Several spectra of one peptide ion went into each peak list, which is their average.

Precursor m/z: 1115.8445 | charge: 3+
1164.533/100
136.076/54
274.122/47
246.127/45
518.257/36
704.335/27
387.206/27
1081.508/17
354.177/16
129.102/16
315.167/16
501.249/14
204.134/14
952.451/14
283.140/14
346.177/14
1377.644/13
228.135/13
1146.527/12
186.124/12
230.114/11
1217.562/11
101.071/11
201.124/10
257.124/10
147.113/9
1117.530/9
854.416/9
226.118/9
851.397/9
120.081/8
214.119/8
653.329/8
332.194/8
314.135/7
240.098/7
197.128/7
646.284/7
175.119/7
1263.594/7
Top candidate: C[Carbamidomethyl]LINPQQYEAMYQQSIN[Deamidated]VPDTFWGEQGK (favoured, 80%); or C[Carbamidomethyl]LINPQQYEAMYQ[Deamidated]QSINVPDTFWGEQGK (outside chance, 10%); or C[Carbamidomethyl]LINPQQYEAMYQQ[Deamidated]SINVPDTFWGEQGK (outside chance, 10%)
The fragments leave the site open.
Protein match: Acetyl-coenzyme A synthetase (acs, P27550); Location: 17-44
Annotation, taking the likeliest candidate:
y1: 147.113
y2: 204.134
y3: 332.194
y5: 518.257
y6: 704.335
y7: 851.397
y8: 952.451
y10: 1164.533
y11: 1263.594
b2: 274.122
b3: 387.206
b4: 501.249
b7: 854.416
b9: 1146.527
b10: 1217.562
y1-18: 129.102
y2-18: 186.124
y3-17: 315.167
a2: 246.127
int. VP: 197.128
int. SI: 201.124
int. PQ: 226.118
int. IN: 228.135
int. QQ: 257.124
int. PDT: 314.135
int. PQQ: 354.177
int. PQQYE: 646.284
imm(Q): 101.071
imm(F): 120.081
imm(Y): 136.076

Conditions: Sample source (organism): Escherichia coli. Precursor fragmentation: HCD.